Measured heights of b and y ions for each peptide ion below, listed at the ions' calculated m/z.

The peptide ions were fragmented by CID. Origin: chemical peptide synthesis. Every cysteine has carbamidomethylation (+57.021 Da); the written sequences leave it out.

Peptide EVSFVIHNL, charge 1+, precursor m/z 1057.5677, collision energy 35
316.15 [2%] = b3 / 383.20 [59%] = y3 / 463.22 [5%] = b4 / 496.29 [26%] = y4
562.29 [11%] = b5 / 595.36 [9%] = y5 / 675.37 [14%] = b6 / 742.42 [13%] = y6
812.43 [93%] = b7 / 829.46 [23%] = y7 / 926.47 [100%] = b8 / 928.53 [10%] = y8

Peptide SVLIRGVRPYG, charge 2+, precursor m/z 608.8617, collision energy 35
187.11 [12%] = b2 / 239.10 [9%] = y2 / 285.19 [1%] = b5^2+ / 296.17 [2%] = y5^2+
300.19 [25%] = b3 / 313.70 [2%] = b6^2+ / 336.16 [32%] = y3 / 402.73 [5%] = y7^2+
413.28 [5%] = b4 / 441.29 [100%] = b8^2+ / 459.27 [13%] = y8^2+ / 489.81 [8%] = b9^2+
492.26 [21%] = y4 / 515.81 [15%] = y9^2+ / 565.35 [15%] = y10^2+ / 569.38 [31%] = b5
571.35 [31%] = b10^2+ / 591.32 [33%] = y5 / 626.40 [6%] = b6 / 648.35 [93%] = y6
725.47 [23%] = b7 / 804.45 [7%] = y7 / 881.57 [17%] = b8 / 917.53 [3%] = y8
978.62 [1%] = b9 / 1030.62 [5%] = y9

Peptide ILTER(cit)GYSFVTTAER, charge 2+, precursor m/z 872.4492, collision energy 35
304.16 [6%] = y2 / 328.22 [4%] = b3 / 375.20 [12%] = y3 / 455.74 [2%] = y8^2+
457.27 [10%] = b4 / 476.25 [12%] = y4 / 537.27 [2%] = y9^2+ / 565.78 [1%] = y10^2+
577.29 [56%] = y5 / 584.31 [1%] = b10^2+ / 614.35 [19%] = b5 / 644.32 [5%] = y11^2+
676.36 [23%] = y6 / 685.35 [1%] = b12^2+ / 708.84 [8%] = y12^2+ / 720.87 [2%] = b13^2+
759.37 [31%] = y13^2+ / 815.91 [5%] = y14^2+ / 823.43 [35%] = y7 / 834.44 [13%] = b7
910.46 [67%] = y8 / 921.47 [2%] = b8 / 1068.54 [10%] = b9 / 1073.53 [22%] = y9
1130.55 [100%] = y10 / 1167.60 [17%] = b10 / 1268.65 [4%] = b11 / 1287.63 [17%] = y11
1369.70 [4%] = b12 / 1416.68 [4%] = y12 / 1440.74 [4%] = b13 / 1517.72 [5%] = y13
1569.78 [3%] = b14

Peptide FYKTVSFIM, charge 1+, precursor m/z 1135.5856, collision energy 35
439.23 [2%] = b3 / 540.28 [3%] = b4 / 639.35 [15%] = b5 / 697.36 [2%] = y6
726.38 [12%] = b6 / 825.45 [9%] = y7 / 873.45 [46%] = b7 / 986.53 [100%] = b8
988.52 [1%] = y8

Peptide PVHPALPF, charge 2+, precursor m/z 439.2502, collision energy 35
166.09 [7%] = y1 / 263.14 [100%] = y2 / 308.18 [2%] = b6^2+ / 341.19 [7%] = y6^2+
356.71 [28%] = b7^2+ / 376.22 [9%] = y3 / 390.72 [1%] = y7^2+ / 431.24 [9%] = b4
502.28 [12%] = b5 / 544.31 [12%] = y5 / 615.36 [100%] = b6 / 681.37 [1%] = y6
712.41 [3%] = b7

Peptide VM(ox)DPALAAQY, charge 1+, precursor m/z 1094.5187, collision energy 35
362.14 [2%] = b3 / 381.18 [1%] = y3 / 452.21 [4%] = y4 / 530.23 [5%] = b5
565.30 [5%] = y5 / 643.31 [38%] = b6 / 714.35 [77%] = b7 / 733.39 [25%] = y7
785.39 [84%] = b8 / 848.41 [11%] = y8 / 913.44 [100%] = b9

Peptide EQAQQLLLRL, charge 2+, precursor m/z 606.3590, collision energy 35
258.11 [2%] = b2 / 288.20 [43%] = y2 / 329.15 [2%] = b3 / 378.26 [1%] = y6^2+
401.29 [34%] = y3 / 442.29 [3%] = y7^2+ / 457.20 [7%] = b4 / 477.81 [5%] = y8^2+
514.37 [34%] = y4 / 540.81 [100%] = b9^2+ / 541.84 [58%] = y9^2+ / 585.26 [16%] = b5
627.46 [17%] = y5 / 698.35 [5%] = b6 / 755.51 [19%] = y6 / 811.43 [7%] = b7
883.57 [6%] = y7 / 924.51 [12%] = b8 / 954.61 [13%] = y8 / 1080.62 [2%] = b9
1082.67 [1%] = y9

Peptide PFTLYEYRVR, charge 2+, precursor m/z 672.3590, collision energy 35
245.13 [29%] = b2 / 274.19 [12%] = y2 / 346.18 [46%] = b3 / 430.29 [5%] = y3
443.23 [5%] = y6^2+ / 459.26 [13%] = b4 / 499.77 [7%] = y7^2+ / 535.77 [4%] = b8^2+
550.30 [45%] = y8^2+ / 585.30 [4%] = b9^2+ / 593.35 [100%] = y4 / 622.32 [9%] = b5
623.83 [28%] = y9^2+ / 722.39 [21%] = y5 / 751.37 [22%] = b6 / 885.46 [39%] = y6
998.54 [12%] = y7 / 1070.53 [32%] = b8 / 1099.59 [19%] = y8 / 1169.60 [48%] = b9
1246.66 [2%] = y9

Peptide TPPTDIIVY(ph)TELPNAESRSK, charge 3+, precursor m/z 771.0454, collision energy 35
296.16 [4%] = b3 / 339.18 [2%] = y6^2+ / 390.25 [2%] = y3 / 396.20 [2%] = y7^2+
397.21 [2%] = b4 / 444.73 [18%] = y8^2+ / 477.28 [7%] = y4 / 501.27 [10%] = y9^2+
512.24 [5%] = b5 / 565.79 [3%] = y10^2+ / 606.32 [8%] = y5 / 616.32 [6%] = y11^2+
625.32 [14%] = b6 / 677.36 [29%] = y6 / 737.83 [91%] = y12^2+ / 738.40 [100%] = b7
787.37 [8%] = y13^2+ / 791.40 [3%] = y7 / 837.47 [6%] = b8 / 843.91 [18%] = y14^2+
888.45 [27%] = y8 / 900.45 [26%] = y15^2+ / 957.96 [9%] = y16^2+ / 1001.54 [5%] = y9
1008.49 [18%] = y17^2+ / 1039.50 [5%] = b18^2+ / 1057.01 [78%] = y18^2+ / 1080.50 [2%] = b9
1083.01 [3%] = b19^2+ / 1105.54 [4%] = y19^2+ / 1130.58 [1%] = y10 / 1231.63 [3%] = y11
1310.59 [2%] = b11 / 1423.68 [2%] = b12 / 1474.66 [1%] = y12 / 1573.73 [1%] = y13